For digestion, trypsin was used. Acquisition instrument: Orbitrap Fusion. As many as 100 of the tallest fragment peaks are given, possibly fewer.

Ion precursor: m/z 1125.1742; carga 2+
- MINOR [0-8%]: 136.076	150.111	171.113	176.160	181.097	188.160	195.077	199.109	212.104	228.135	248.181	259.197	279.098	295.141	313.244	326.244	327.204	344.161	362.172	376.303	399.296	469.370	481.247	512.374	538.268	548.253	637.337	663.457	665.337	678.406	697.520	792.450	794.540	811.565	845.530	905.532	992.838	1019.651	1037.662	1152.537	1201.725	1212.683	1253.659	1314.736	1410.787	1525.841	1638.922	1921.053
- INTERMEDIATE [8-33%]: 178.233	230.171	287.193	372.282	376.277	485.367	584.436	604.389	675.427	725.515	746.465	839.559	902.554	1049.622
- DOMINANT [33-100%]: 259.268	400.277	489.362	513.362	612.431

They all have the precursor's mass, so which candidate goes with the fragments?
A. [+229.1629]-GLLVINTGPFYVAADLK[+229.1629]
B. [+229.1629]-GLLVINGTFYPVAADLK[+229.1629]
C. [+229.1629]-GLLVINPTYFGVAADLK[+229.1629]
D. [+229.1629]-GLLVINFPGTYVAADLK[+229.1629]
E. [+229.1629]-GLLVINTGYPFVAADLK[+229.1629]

C; [+229.1629]-GLLVINPTYFGVAADLK[+229.1629]. The b and y ion matches total 13 for A, 13 for B, 17 for C, 13 for D and 13 for E.

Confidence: 0.99
Annotated peaks:
- 513.362: b3
- 612.431: b4
- 400.277: b2
- 489.362: y2
- 839.559: b6
- 230.171: whole tag
- 725.515: b5
- 372.282: a2
- 485.367: a3
- 376.277: y1
- 746.465: y5
- 584.436: a4
- 287.193: b1
- 902.554: y7
- 675.427: y4
- 604.389: y3
- 1049.622: y8
- 1410.787: y11
- 697.520: a5
- 1212.683: y9
- 811.565: a6
- 845.530: y6
- 259.197: a1
- 344.161: internal PTY-18
- 1037.662: b8
- 181.097: internal PT-18
- 136.076: imm. Y
- 362.172: internal PTY
- 228.135: internal IN
- 212.104: internal NP
- 199.109: internal PT
- 171.113: internal VA
- 327.204: internal VIN
- 1019.651: b8-18
- 326.244: internal LLV